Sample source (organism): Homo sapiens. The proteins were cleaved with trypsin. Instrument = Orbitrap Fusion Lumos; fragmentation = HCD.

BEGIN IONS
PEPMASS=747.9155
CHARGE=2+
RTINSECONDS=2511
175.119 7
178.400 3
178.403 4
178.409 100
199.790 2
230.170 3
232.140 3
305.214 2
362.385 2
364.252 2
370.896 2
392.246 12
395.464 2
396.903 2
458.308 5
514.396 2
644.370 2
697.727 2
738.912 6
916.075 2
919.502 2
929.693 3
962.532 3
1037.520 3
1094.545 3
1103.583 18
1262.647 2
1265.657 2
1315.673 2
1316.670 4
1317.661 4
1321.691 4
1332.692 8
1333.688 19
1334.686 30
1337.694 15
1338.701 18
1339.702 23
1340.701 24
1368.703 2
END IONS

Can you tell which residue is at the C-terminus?
R = arginine.

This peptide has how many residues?
The peptide has 12 residues.

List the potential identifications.
(tmtpro)-SPSFGAGEGLLR [confident]

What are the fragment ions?
175.119 -> y1, 305.214 -> cleaved tag, 364.252 -> a1, 392.246 -> b1, 458.308 -> y4, 644.370 -> y6, 738.912 -> precursor-H2O++, 919.502 -> y9, 1037.520 -> b8, 1094.545 -> b9, 1103.583 -> y11

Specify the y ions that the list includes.
y1, y4, y6, y9 and y11.